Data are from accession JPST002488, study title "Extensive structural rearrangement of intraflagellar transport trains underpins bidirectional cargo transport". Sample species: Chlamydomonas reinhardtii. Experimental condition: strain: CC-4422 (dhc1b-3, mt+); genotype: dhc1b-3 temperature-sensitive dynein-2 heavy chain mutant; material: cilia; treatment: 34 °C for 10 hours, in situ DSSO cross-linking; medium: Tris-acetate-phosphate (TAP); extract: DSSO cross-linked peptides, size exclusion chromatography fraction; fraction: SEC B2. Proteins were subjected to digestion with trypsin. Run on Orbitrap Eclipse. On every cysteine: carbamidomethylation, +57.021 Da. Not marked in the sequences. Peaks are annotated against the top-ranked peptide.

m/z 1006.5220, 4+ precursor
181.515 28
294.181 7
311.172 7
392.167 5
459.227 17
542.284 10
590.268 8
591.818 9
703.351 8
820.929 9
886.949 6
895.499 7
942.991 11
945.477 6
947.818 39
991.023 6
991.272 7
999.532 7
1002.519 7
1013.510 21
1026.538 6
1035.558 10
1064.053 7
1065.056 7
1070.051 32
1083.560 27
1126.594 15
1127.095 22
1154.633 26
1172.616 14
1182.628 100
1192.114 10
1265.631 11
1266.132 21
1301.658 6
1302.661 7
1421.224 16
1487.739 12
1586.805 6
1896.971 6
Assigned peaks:
m/z 1035.56: y10
m/z 1172.62: y11
m/z 1301.66: y12
m/z 1487.74: y13
m/z 1586.81: y14
m/z 1896.97: y17
m/z 1013.51: y18++
m/z 1070.05: y19++
m/z 1126.59: y20++
m/z 1192.11: y21++
m/z 1265.63: y22++
m/z 1421.22: y25++
m/z 947.82: y25+++
m/z 895.50: b8
m/z 1026.54: b9
m/z 1083.56: b10
m/z 542.28: b10++
m/z 1182.63: b11
m/z 591.82: b11++
m/z 820.93: b15++
m/z 942.99: b17++
m/z 999.53: b18++
m/z 1064.05: b19++
m/z 991.02: b18-NH3++
m/z 1154.63: a11
m/z 311.17: int(PNV)
m/z 392.17: int(LM[+15.9949]M)
m/z 459.23: int(PTLM[+15.9949])
m/z 590.27: int(PTLM[+15.9949]M)
m/z 703.35: int(PTLM[+15.9949]MI)
m/z 1127.10: y20++ isotope
m/z 1266.13: y22++ isotope
m/z 1302.66: y12 isotope
Possible identities:
1. SLIRPDVNMGVPTLM[+15.9949]MILEPNVVWEHTQAFVSAVGR: good
Modified residues: oxidation on M15 | Monoisotopic mass: 4022.0580 Da | Mass error: +0.2 ppm | Explained intensity: 88% | Protein match: Uncharacterized protein (CHLRE_05g243801v5, A0A2K3DSB2) | Taxon: Chlamydomonas reinhardtii | Observed mass: 4022.059 Da | Residues the ladder does not order: S1-N8, P12-L14, P20-V22, T27-R36